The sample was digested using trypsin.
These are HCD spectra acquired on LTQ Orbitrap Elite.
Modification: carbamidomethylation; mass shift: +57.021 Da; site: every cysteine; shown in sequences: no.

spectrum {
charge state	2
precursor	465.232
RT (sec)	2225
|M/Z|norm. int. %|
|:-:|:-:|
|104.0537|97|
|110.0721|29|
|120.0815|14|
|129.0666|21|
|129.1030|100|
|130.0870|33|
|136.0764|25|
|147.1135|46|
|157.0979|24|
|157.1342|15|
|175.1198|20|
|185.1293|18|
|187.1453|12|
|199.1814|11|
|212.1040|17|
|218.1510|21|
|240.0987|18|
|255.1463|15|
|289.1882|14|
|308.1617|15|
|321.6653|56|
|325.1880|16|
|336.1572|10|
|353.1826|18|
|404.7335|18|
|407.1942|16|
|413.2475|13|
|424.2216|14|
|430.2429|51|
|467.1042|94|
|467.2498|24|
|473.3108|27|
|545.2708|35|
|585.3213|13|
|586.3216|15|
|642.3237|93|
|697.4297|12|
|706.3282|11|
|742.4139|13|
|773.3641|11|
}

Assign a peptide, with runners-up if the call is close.
GVMPDGTPR, 0.99

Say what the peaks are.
[(104.0537, "Imm-M"), (129.1030, "a2"), (157.0979, "b2"), (175.1198, "y1"), (255.1463, "y2-NH3"), (321.6653, "y6²⁺"), (430.2429, "y4"), (545.2708, "y5"), (642.3237, "y6"), (773.3641, "y7")]

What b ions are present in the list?
b2.